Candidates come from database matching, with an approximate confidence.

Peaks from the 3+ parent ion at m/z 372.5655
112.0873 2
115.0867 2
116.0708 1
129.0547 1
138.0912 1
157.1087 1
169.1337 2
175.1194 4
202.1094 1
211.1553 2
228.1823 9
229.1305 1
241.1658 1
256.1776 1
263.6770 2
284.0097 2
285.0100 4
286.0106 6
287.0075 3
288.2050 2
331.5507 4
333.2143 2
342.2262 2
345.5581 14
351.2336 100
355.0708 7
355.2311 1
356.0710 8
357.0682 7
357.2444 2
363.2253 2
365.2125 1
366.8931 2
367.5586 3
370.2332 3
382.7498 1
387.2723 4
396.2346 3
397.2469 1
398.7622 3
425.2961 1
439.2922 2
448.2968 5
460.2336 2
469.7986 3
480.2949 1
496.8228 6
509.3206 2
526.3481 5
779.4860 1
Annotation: 351.2336 (p-CH4SO^3) | 228.1823 (a2) | 526.3481 (y4-NH3) | 448.2968 (y8-CH4SO^2) | 175.1194 (y1) | 387.2723 (y3) | 396.2346 (b4-CH4SO) | 112.0873 (immonium R-NH3) | 288.2050 (y2) | 357.2444 (y6^2) | 366.8931 (p-NH3^3) | 263.6770 (y4-NH3^2) | 460.2336 (b4) | 509.3206 (b5-CH4SO) | 480.2949 (y8^2) | 256.1776 (b2) | 157.1087 (y1-H2O) | 202.1094 (b3^2) | 365.2125 (b6^2)
Possible sequences:
1. RVM(+15.99)GIRVLR (very likely)
Modifications: oxidation on M3; Precursor error: -0.9 ppm; Explained intensity: 61%; Backbone bonds with an ion: 7 of 8; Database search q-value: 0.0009; Protein's organism: Homo sapiens; Measured neutral mass: 1114.675 Da; Order not fixed by the main ion series: I5-R6

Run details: Sample: Homo sapiens. Sample conditions: strain: BT245; material: cells; genotype: H3K27M mutant (parental); health: diffuse midline glioma, H3K27-altered; treatment: untreated; medium: tumour stem medium; extract: HLA class I immunoprecipitation (W6/32). Prep note: protease digestion skipped. Which instrument and fragmentation? Orbitrap Exploris 480 and HCD.